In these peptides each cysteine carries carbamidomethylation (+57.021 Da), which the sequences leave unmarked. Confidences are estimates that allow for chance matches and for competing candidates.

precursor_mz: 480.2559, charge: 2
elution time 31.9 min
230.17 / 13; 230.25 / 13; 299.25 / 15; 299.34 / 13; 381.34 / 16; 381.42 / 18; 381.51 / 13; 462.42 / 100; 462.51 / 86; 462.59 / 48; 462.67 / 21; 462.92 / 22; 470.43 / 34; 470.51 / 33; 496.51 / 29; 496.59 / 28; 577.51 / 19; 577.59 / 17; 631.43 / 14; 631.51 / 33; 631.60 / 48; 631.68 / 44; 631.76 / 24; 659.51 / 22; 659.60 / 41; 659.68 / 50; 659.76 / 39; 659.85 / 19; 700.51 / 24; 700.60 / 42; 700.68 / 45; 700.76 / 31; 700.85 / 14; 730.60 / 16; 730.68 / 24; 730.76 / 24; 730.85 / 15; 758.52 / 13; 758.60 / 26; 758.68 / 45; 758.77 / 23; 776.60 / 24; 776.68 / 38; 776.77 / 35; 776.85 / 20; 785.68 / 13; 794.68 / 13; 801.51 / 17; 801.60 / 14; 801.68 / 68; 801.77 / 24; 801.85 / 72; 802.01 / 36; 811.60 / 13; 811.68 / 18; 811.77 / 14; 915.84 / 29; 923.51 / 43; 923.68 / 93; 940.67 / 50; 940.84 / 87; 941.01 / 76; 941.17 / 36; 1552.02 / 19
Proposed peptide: SAAAYAIHR, 0.90
Monoisotopic mass: 958.4985 Da | Error: -1.3 ppm | Bonds covered: 5 of 8 | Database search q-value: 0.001 | Protein: Asparagine--tRNA ligase (asnS, Q6MUF2) | Protein positions: 134-142
Assignments:
- y7, 801.85
- y5, 659.68
- y4, 496.51
- y6, 730.68
- b3, 230.25
- b8, 785.68

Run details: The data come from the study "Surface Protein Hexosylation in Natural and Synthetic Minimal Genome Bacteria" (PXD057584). The study's record names Mycoplasmoides genitalium G37 and Mycoplasma mycoides subsp. capri str. GM12. The sample: strain: JCVI-Syn3A; material: membrane-enriched cell fraction; genotype: synthetic minimal genome; medium: SP4 medium with 3 mg/mL maltose; time: stationary phase; extract: trypsin/Lys-C digest, C18 cleanup. The protease here was trypsin. Run on LTQ Orbitrap Velos Pro. Low-resolution MS/MS; allow 0.5 m/z on fragment masses.